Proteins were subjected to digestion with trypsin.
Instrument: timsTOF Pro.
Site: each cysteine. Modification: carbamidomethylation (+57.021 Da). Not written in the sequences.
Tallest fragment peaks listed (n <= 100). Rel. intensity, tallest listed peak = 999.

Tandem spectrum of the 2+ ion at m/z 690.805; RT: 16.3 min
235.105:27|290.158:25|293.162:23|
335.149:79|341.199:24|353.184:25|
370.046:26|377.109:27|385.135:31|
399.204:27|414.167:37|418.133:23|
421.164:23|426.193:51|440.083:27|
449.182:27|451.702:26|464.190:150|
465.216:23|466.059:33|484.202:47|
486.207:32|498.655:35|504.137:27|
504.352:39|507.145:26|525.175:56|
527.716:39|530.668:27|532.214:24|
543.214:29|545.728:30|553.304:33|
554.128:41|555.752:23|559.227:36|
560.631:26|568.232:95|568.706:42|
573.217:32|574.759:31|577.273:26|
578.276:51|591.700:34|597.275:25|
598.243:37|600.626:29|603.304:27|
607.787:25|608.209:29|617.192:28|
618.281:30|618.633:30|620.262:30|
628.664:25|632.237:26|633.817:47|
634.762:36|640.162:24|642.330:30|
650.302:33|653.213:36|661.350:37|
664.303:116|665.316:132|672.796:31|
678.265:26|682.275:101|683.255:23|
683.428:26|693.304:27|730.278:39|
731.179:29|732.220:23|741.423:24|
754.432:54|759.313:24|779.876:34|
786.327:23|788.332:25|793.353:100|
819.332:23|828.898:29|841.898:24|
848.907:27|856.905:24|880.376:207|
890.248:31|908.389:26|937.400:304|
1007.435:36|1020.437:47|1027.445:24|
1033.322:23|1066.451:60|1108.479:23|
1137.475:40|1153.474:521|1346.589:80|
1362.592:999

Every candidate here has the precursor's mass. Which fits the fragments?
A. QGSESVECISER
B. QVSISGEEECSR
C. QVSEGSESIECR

C, peptide QVSEGSESIECR.

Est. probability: 0.99
Peak labels: y2 335.149, y3 464.190, y4 577.273, y5 664.303, y6 793.353, y7 880.376, y8 937.400, y9 1066.451, y10 1153.474, y10-H2O++ 568.232, b4-H2O 426.193, b5-NH3 484.202, b8-H2O 786.327